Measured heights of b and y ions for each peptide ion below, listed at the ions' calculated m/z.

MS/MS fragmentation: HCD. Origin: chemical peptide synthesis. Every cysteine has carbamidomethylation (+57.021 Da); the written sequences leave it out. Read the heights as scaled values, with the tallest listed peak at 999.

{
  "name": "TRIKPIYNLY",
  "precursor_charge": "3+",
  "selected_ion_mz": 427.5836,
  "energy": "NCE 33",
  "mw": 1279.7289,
  "mz": [182.081, 493.793, 499.335, 355.240, 709.472, 258.156, 436.771, 371.240, 298.698, 295.165, 550.335],
  "height": [999, 279, 197, 168, 140, 132, 80, 79, 71, 59, 47],
  "assignment": ["y(1)", "b(8)^2+", "b(4)", "b(6)^2+", "b(6)", "b(2)", "b(7)^2+", "b(3)", "b(5)^2+", "y(2)", "b(9)^2+"]
}

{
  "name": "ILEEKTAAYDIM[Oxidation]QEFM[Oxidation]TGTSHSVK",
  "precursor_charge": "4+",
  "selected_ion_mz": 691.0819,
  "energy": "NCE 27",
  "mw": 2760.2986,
  "mz": [227.175, 816.421, 757.834, 1134.568, 883.412, 963.456, 147.113, 826.398, 845.717, 871.890, 684.317, 856.477, 872.405, 1110.525, 567.787, 814.376, 715.373, 333.213, 953.422, 482.232, 658.352, 543.253, 1019.541, 697.847, 555.766, 1239.567, 470.272],
  "height": [999, 708, 672, 646, 638, 631, 503, 495, 470, 414, 396, 391, 324, 306, 295, 281, 280, 237, 212, 205, 200, 178, 166, 158, 155, 153, 132],
  "assignment": ["b(2)", "y(8)", "y(13)^2+", "b(10)", "y(23)^3+", "y(9)", "y(1)", "b(14)^2+", "y(22)^3+", "y(15)^2+", "y(12)^2+", "b(8)", "b(23)^3+", "y(10)", "b(10)^2+", "y(14)^2+", "y(7)", "y(3)", "y(16)^2+", "y(9)^2+", "y(6)", "y(14)^3+", "b(9)", "b(12)^2+", "y(10)^2+", "y(11)", "y(4)"]
}

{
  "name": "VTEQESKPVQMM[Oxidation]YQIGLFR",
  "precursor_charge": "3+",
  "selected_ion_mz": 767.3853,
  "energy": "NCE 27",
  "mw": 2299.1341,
  "mz": [492.293, 1050.516, 896.499, 605.377, 857.444, 921.966, 733.436, 985.995, 201.123, 749.881, 1498.755, 1043.534, 1101.040, 1174.575, 813.928, 322.187, 1302.633, 175.119, 1126.574, 998.515, 587.267, 674.299, 458.225, 587.791, 802.394, 1257.614, 702.828, 629.311, 651.820, 435.271, 784.360, 563.791, 1404.650, 522.271, 701.354, 448.753, 899.447, 848.389, 330.166],
  "height": [999, 882, 876, 759, 743, 666, 590, 582, 517, 500, 465, 372, 363, 361, 327, 201, 157, 152, 141, 137, 134, 101, 99, 94, 93, 91, 84, 82, 79, 77, 67, 66, 64, 57, 54, 52, 52, 51, 50],
  "assignment": ["y(4)", "y(17)^2+", "y(7)", "y(5)", "y(14)^2+", "y(15)^2+", "y(6)", "y(16)^2+", "b(2)", "y(12)^2+", "y(12)", "y(8)", "y(18)^2+", "y(9)", "y(13)^2+", "y(2)", "y(10)", "y(1)", "b(10)", "b(9)", "b(5)", "b(6)", "b(4)", "y(9)^2+", "b(7)", "b(11)", "b(12)^2+", "b(11)^2+", "y(10)^2+", "y(3)", "b(13)^2+", "b(10)^2+", "b(12)", "y(8)^2+", "y(11)^2+", "y(7)^2+", "b(8)", "b(14)^2+", "b(3)"]
}

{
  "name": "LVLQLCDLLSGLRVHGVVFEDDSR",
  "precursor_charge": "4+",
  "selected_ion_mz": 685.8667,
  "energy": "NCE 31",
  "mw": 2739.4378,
  "mz": [213.160, 843.436, 836.924, 763.055, 262.151, 1144.079, 1087.537, 893.466, 725.360, 768.316, 805.741, 1007.521, 793.408, 867.384, 950.008, 621.247, 1023.474, 326.244, 876.458, 708.355, 492.205, 377.178, 842.444, 454.302, 580.770, 937.538, 764.897, 633.674, 384.662, 630.304],
  "height": [999, 871, 792, 598, 571, 467, 423, 406, 383, 377, 341, 275, 231, 204, 197, 188, 143, 134, 117, 103, 99, 99, 68, 68, 61, 52, 51, 49, 42, 41],
  "assignment": ["b(2)", "y(22)^3+", "y(15)^2+", "y(20)^3+", "y(2)", "y(20)^2+", "y(19)^2+", "y(16)^2+", "y(19)^3+", "y(6)", "y(21)^3+", "y(18)^2+", "y(14)^2+", "y(7)", "y(17)^2+", "y(5)", "y(9)", "b(3)", "y(23)^3+", "y(12)^2+", "y(4)", "y(3)", "b(7)", "b(4)", "y(10)^2+", "b(17)^2+", "y(13)^2+", "y(17)^3+", "y(6)^2+", "y(11)^2+"]
}

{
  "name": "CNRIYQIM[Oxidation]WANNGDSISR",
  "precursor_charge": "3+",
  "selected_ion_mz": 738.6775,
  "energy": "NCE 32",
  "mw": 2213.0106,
  "mz": [862.401, 835.388, 933.438, 1119.518, 418.198, 462.267, 634.315, 948.472, 1095.507, 707.329, 748.358, 175.119, 474.740, 262.151, 548.257, 544.266, 431.182, 577.294, 1266.553, 633.780, 375.235, 641.297, 354.168],
  "height": [999, 690, 635, 508, 478, 452, 366, 343, 330, 320, 316, 199, 194, 177, 168, 142, 113, 57, 41, 33, 32, 31, 31],
  "assignment": ["y(8)", "b(6)", "y(9)", "y(10)", "b(6)^2+", "y(4)", "y(6)", "b(7)", "b(8)", "b(5)", "y(7)", "y(1)", "b(7)^2+", "y(2)", "b(8)^2+", "b(4)", "b(3)", "y(5)", "y(11)", "y(11)^2+", "y(3)", "b(9)^2+", "b(5)^2+"]
}

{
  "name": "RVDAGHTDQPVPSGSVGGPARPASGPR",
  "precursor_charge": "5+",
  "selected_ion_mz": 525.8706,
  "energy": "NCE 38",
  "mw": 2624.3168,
  "mz": [490.731, 426.702, 725.381, 511.778, 676.855, 318.664, 369.188, 584.315, 539.257, 371.204, 483.267, 633.339, 499.262, 454.757, 852.396, 561.312, 588.791, 636.321, 175.119, 483.923, 980.454, 604.828, 303.507, 406.230, 637.318, 1176.576, 329.193, 272.172, 442.241, 416.225, 1177.583, 256.177, 487.262, 327.490, 370.712, 737.369, 737.374, 292.661, 1022.549, 322.514, 965.528, 359.841, 752.861, 165.100, 454.225],
  "height": [999, 557, 424, 387, 121, 118, 103, 92, 87, 80, 71, 68, 66, 48, 48, 48, 47, 45, 42, 30, 25, 23, 21, 20, 18, 16, 16, 16, 13, 12, 9, 9, 6, 5, 5, 5, 5, 4, 3, 2, 2, 2, 2, 1, 1],
  "assignment": ["b(9)^2+", "b(8)^2+", "y(16)^2+", "y(11)^2+", "y(15)^2+", "b(6)^2+", "b(7)^2+", "y(6)", "b(10)^2+", "b(3)", "y(10)^2+", "y(14)^2+", "b(5)", "y(9)^2+", "b(8)", "y(12)^2+", "b(11)^2+", "b(6)", "y(1)", "y(16)^3+", "b(9)", "y(13)^2+", "y(9)^3+", "y(8)^2+", "b(12)^2+", "b(11)", "y(3)", "y(2)", "b(4)", "y(4)", "b(25)^2+", "b(2)", "y(5)", "b(9)^3+", "y(7)^2+", "b(7)", "b(23)^3+", "y(6)^2+", "y(11)", "y(10)^3+", "y(10)", "b(10)^3+", "b(15)^2+", "y(3)^2+", "b(13)^3+"]
}

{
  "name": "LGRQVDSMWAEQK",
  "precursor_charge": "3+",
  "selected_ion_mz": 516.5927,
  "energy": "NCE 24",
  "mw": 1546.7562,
  "mz": [661.330, 475.251, 887.440, 756.400, 331.169, 147.113, 335.188, 378.704, 171.113, 879.403, 792.371, 669.368, 404.214, 396.689, 717.843, 275.171, 537.263, 554.341, 637.303],
  "height": [999, 764, 482, 359, 308, 265, 263, 256, 206, 199, 196, 190, 177, 142, 111, 75, 75, 67, 67],
  "assignment": ["y(5)", "y(4)", "b(8)", "b(7)", "y(5)^2+", "y(1)", "b(6)^2+", "b(7)^2+", "b(2)", "y(7)", "y(6)", "b(6)", "y(3)", "y(6)^2+", "y(12)^2+", "y(2)", "b(9)^2+", "b(5)", "b(11)^2+"]
}

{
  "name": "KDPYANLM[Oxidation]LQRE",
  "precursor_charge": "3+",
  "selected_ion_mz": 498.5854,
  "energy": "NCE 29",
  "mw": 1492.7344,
  "mz": [545.304, 692.340, 432.220, 689.325, 575.282, 802.409, 504.245, 304.162, 403.215, 244.129, 346.673, 148.060, 401.708, 805.424, 345.166, 288.145, 273.156, 475.226, 625.814, 949.445, 919.467, 460.237, 341.182, 577.287, 990.504, 673.848, 216.614, 1153.567, 1062.529, 495.755, 531.768],
  "height": [999, 459, 429, 410, 210, 196, 196, 184, 134, 120, 85, 84, 80, 72, 61, 56, 54, 39, 39, 38, 25, 23, 16, 14, 11, 9, 8, 7, 6, 4, 4],
  "assignment": ["y(4)", "y(5)", "y(3)", "b(6)", "b(5)", "b(7)", "b(4)", "y(2)", "y(6)^2+", "b(2)", "y(5)^2+", "y(1)", "b(7)^2+", "y(6)", "b(6)^2+", "b(5)^2+", "y(4)^2+", "b(8)^2+", "y(10)^2+", "b(8)", "y(7)", "y(7)^2+", "b(3)", "y(9)^2+", "y(8)", "b(11)^2+", "y(3)^2+", "y(9)", "b(9)", "y(8)^2+", "b(9)^2+"]
}

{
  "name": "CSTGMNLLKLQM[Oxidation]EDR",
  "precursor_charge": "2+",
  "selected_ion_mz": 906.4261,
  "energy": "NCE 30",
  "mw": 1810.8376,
  "mz": [807.367, 935.461, 1048.546, 175.119, 694.282, 290.146, 782.895, 764.307, 1118.570, 1161.630, 1275.673, 566.224, 732.371, 877.391, 651.223, 248.070, 1463.734, 826.411, 349.118, 406.139],
  "height": [999, 899, 761, 602, 418, 340, 340, 328, 303, 256, 255, 251, 244, 228, 216, 139, 131, 103, 89, 81],
  "assignment": ["y(6)", "y(7)", "y(8)", "y(1)", "y(5)", "y(2)", "y(13)^2+", "b(7)", "b(10)", "y(9)", "y(10)", "y(4)", "y(12)^2+", "b(8)", "b(6)", "b(2)", "y(12)", "y(14)^2+", "b(3)", "b(4)"]
}